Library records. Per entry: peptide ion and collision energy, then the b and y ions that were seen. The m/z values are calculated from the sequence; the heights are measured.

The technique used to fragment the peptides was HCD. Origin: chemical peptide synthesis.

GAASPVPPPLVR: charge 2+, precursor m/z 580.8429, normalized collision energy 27
129.066   40 b2
175.119   20 y1
200.103   120 b3
287.135   260 b4
339.719   669 y6 2+
384.188   50 b5
389.253   20 y7 2+
437.779   210 y8 2+
481.295   110 y9 2+
483.256   200 b6
484.324   10 y4
580.309   50 b7
581.377   70 y5
678.430   999 y6
777.498   60 y7
874.551   629 y8
961.583   30 y9

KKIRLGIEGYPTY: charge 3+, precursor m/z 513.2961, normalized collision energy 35
129.102   220 b2 2+
182.081   759 y1
257.197   20 b2
283.129   140 y2
380.182   90 y3
405.290   20 b7 2+
469.811   40 b8 2+
498.322   320 b9 2+
579.853   999 b10 2+
628.380   140 b11 2+
678.904   150 b12 2+
809.572   20 b7
938.615   30 b8
995.636   90 b9
1158.699   90 b10

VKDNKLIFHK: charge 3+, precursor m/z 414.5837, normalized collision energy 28
147.113   546 y1
228.171   209 b2
272.666   35 y4 2+
284.172   720 y2
293.171   58 b5 2+
329.208   139 y5 2+
343.198   337 b3
349.713   174 b6 2+
393.255   93 y6 2+
406.255   35 b7 2+
431.240   825 y3
450.277   232 y7 2+
457.241   70 b4
507.790   720 y8 2+
544.324   999 y4
548.319   46 b9 2+
571.838   848 y9 2+
585.336   360 b5
657.408   500 y5
698.420   70 b6
785.503   58 y6
811.504   12 b7
899.546   58 y7
958.572   35 b8
1014.573   93 y8

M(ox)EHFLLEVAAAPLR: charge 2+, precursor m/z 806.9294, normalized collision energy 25
175.119   90 y1
277.085   30 b2
385.256   340 y3
414.144   350 b3
456.293   240 y4
527.330   230 y5
561.213   370 b4
598.367   320 y6
668.890   999 y12 2+
674.297   380 b5
697.436   290 y7
733.412   30 y13 2+
787.381   310 b6
826.478   519 y8
916.423   180 b7
939.562   539 y9
1015.492   150 b8
1052.646   519 y10
1086.529   130 b9
1157.566   130 b10
1199.715   380 y11
1228.603   130 b11
1336.774   70 y12
1438.740   30 b13

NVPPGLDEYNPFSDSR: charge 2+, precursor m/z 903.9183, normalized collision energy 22
214.119   20 b2
797.363   999 y14 2+
1496.665   20 y13
1593.718   20 y14